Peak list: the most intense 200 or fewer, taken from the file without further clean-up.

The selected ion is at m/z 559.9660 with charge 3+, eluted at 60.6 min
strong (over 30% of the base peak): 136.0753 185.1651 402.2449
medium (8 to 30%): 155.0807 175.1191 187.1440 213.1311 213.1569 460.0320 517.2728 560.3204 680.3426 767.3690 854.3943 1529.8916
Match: IVATLGPATSSYDQVR
Probability: 90%
Alternative assignments: none found
Molecular formula: C73H120N20O25 | Mass error: +1.7 ppm | Bond coverage: 7 of 15 | Observed mass: 1676.876 Da | Residues the ladder does not order: I1-V2, A3-T9, Q14-V15
Peaks accounted for:
185.1651 a2
136.0753 immonium Y
402.2449 y3
175.1191 y1
854.3943 y7
767.3690 y6
213.1569 b2
155.0807 internal-GP
680.3426 y5
517.2728 y4

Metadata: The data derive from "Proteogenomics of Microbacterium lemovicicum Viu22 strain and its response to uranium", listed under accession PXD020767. The origin of the sample is Microbacterium sp. LEw-1055. Recorded for this sample: strain: Viu22. Digestion was done with trypsin. Source instrument: Q Exactive HF.